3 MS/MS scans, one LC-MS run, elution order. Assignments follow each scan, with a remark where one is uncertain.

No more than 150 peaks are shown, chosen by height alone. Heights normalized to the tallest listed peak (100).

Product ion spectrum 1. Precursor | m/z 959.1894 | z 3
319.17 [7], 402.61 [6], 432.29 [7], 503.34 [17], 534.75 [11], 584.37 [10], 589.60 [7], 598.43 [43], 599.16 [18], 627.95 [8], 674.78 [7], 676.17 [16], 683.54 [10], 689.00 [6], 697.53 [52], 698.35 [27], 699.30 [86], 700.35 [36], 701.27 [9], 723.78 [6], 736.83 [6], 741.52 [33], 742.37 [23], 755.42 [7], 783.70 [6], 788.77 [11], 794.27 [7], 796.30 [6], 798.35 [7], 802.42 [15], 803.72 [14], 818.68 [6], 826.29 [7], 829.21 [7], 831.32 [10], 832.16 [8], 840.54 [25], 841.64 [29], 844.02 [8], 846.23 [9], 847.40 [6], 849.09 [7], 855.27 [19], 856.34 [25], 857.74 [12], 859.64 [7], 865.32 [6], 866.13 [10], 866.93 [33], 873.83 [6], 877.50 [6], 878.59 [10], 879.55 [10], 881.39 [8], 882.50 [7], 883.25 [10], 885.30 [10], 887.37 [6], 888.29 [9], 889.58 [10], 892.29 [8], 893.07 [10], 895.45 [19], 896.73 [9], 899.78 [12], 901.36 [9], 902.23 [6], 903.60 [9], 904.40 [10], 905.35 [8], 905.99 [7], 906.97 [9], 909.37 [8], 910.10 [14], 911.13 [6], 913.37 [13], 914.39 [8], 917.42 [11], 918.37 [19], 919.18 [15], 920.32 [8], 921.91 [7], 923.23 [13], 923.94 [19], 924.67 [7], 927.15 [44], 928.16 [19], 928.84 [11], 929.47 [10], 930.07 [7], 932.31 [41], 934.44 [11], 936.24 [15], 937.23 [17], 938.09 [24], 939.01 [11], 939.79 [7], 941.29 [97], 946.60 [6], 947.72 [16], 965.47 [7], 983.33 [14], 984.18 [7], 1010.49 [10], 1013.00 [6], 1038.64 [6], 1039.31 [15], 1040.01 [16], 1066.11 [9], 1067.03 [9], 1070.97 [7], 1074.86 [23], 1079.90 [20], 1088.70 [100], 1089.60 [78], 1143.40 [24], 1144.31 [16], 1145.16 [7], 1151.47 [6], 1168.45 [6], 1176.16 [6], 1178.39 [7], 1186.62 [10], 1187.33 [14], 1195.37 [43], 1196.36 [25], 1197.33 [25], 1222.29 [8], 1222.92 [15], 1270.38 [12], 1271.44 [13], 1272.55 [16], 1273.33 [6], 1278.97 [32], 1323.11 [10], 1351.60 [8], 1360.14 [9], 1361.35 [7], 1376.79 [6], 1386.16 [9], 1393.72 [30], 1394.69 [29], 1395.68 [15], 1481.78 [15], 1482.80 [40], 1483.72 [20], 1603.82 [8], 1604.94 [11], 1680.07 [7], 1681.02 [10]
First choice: [TMT6plex]-K[TMT6plex]SEYTQPTPIQC[Carbamidomethyl]QGVPVALSGR as its M+1 isotope, good
Share of listed intensity explained: 34%; Bonds covered: 12 of 21
Fragment matches:
b15++	1088.70
y7	699.30
b8++	697.53
b6++	598.43
b6	1195.37
y7 M+1	700.35
b11++	866.93
y14++	741.52
b19++	1278.97
b8	1393.72
b8 M+1	1394.69
b6 M+1	1196.36
y16++	840.54
y11	1143.40
y9	855.27
y5	503.34
y11 M+1	1144.31
y14	1481.78
b10++	802.42
y10	983.33
y12	1271.44
b13++	1010.49
y17++	904.40
b17++	1186.62
b18++	1222.29
b10	1603.82
y4	432.29
y8	798.35
y10 M+1	984.18
y10-H2O	965.47
y3	319.17

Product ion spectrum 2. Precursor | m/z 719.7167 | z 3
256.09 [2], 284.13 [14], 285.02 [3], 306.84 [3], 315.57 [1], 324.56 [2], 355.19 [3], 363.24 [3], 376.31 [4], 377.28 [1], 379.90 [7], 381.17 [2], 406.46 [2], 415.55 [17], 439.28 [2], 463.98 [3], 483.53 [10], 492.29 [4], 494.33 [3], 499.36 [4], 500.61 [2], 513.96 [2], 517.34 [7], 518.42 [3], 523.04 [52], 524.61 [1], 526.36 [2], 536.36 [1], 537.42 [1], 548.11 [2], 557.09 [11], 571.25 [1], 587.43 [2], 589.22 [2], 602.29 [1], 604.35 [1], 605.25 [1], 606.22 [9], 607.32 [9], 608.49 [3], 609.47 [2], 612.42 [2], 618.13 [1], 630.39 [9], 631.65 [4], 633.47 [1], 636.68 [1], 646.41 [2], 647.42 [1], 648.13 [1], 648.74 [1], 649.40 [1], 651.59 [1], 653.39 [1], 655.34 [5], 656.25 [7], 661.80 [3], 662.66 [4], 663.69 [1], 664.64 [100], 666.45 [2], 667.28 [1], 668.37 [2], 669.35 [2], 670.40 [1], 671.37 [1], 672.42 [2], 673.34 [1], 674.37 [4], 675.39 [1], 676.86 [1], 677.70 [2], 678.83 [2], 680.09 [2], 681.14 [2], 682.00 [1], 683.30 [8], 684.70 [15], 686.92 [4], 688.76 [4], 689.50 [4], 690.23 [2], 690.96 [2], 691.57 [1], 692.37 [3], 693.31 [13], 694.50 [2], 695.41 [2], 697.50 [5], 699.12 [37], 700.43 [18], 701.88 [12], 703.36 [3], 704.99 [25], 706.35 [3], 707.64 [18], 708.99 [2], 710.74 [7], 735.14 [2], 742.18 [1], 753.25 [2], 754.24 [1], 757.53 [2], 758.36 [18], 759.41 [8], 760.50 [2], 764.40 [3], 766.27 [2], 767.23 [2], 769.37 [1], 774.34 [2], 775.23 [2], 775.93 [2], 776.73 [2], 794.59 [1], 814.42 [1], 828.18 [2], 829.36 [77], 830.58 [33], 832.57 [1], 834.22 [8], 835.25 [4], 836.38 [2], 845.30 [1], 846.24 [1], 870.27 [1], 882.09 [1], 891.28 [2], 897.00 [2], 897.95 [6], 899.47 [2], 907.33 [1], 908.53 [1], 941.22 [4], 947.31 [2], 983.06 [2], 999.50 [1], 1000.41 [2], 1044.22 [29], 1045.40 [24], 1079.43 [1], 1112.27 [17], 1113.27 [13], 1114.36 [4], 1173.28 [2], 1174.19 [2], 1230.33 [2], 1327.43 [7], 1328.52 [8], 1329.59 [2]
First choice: [TMT6plex]-SVTIQAPGEPLLDNESTR as its M+1 isotope, tentative or [TMT6plex]-SVTIQAPGEPLLDN[Deamidated]ESTR, speculative
Fragment matches for the first candidate:
y12++	664.64
b6	829.36
y9++	523.04
y9	1044.22
y9 M+1	1045.40
b5	758.36
b9	1112.27
b9 M+1	1113.27
b9++	557.09
b4	630.39
y5	606.22
y7	834.22
b5 M+1	759.41
y12	1327.43
b3	517.34
y7 M+1	835.25
b11++	661.80
b3 M+1	518.42
y3	363.24
y8	947.31
b13++	775.93

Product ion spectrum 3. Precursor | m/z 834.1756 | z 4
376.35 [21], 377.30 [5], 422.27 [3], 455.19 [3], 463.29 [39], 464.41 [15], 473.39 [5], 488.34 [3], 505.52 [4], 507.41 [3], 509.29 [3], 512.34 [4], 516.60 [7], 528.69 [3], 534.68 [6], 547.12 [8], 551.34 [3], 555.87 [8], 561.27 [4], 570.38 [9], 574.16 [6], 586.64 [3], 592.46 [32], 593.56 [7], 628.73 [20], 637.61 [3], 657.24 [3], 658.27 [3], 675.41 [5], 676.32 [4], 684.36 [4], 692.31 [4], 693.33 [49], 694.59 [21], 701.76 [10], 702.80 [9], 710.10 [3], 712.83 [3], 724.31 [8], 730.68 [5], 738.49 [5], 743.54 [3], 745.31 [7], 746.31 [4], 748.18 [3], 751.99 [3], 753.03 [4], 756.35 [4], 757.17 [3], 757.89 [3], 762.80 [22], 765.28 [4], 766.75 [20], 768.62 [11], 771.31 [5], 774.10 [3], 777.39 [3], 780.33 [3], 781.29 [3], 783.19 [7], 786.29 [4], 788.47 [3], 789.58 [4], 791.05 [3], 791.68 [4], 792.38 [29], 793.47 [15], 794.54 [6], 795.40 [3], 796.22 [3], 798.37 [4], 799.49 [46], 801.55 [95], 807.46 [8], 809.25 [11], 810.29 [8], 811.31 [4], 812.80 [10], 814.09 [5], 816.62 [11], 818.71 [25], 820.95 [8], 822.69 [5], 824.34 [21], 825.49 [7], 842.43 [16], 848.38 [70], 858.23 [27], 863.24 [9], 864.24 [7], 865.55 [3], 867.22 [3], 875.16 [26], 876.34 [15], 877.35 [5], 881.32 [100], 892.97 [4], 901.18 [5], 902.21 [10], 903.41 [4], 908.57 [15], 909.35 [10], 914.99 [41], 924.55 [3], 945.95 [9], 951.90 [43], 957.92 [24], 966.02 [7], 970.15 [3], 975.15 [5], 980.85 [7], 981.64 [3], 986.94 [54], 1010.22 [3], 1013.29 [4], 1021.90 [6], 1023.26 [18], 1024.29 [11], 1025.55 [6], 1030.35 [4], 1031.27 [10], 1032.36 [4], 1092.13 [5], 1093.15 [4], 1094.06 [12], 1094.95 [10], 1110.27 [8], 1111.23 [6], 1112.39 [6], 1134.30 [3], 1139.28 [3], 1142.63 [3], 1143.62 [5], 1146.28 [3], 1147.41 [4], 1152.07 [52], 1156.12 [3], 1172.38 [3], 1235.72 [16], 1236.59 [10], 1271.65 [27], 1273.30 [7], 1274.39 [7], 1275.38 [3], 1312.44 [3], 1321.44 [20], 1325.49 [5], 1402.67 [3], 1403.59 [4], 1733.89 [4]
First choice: unidentified

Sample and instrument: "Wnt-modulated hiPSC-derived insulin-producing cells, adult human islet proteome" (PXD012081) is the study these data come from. Source species: Homo sapiens. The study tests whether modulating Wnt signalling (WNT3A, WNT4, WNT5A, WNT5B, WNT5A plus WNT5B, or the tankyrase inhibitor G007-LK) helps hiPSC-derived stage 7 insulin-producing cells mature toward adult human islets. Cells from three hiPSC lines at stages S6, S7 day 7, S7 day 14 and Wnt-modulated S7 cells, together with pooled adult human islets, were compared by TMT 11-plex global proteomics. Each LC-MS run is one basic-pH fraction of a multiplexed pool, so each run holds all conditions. Experimental condition: run type: fraction series; material: hiPSC-derived pancreatic endocrine cells and adult pancreatic islets (mixed in TMT pool); extract: basic pH reversed-phase peptide fraction. Proteins were digested with trypsin. The mass spectrometer used was Orbitrap Fusion, with CID as the fragmentation method. Fragment m/z values are accurate only to about 0.5.